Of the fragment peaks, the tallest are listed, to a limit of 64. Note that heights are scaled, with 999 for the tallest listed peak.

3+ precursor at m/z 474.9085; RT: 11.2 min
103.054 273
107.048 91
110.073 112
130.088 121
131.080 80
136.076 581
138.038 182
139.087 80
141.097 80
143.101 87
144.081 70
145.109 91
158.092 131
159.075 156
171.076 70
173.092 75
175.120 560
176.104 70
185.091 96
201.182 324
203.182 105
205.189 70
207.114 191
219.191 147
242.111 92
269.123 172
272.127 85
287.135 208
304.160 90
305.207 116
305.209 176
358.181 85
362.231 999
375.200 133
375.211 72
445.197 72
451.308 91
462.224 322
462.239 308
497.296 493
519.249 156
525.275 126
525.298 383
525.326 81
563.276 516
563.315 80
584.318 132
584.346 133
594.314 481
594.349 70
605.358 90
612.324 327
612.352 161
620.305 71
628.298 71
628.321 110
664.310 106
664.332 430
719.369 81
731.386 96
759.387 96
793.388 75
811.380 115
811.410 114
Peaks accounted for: 175.120 y1+ +R; 304.160 y2+ +E; 375.200 y3+ +A; 462.224 y4+ +S; 563.276 y5+ +T; 664.332 y6+ +T; 811.380 y7+ +F; 362.231 b1+ +[+304.2054]-G; 525.298 b2+ +Y; 612.324 b3+ +S; 759.387 b4+ +F; 158.092 y1-NH3+; 287.135 y2-NH3+; 358.181 y3-NH3+; 445.197 y4-NH3+; 793.388 y7-H2O+; 594.314 b3-H2O+; 497.296 a2+; 584.346 a3+; 131.080 internal SA-CO; 159.075 internal SA; 136.076 imm Y; 305.209 tag ion
Match: [+304.2054]-GYSFTTSAER - very strong, 99%
PTMs: an iTRAQ 8-plex tag on the N-terminus; Chemical formula: C55[13C]7H95N16[15N]O21; Error: -4.0 ppm; Intensity explained: 58%; Cleavages seen: 9 of 9; Precursor neutral mass: 1421.704 Da; Order not shown by the fragments: none

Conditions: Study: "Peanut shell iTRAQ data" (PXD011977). Material from Arachis hypogaea was analysed. Sample conditions: run type: fraction series; material: shell; extract: high-pH reversed-phase peptide fraction; itraq channels: mixed treatment conditions. Enzyme: trypsin. The instrument in this experiment was TripleTOF 5600.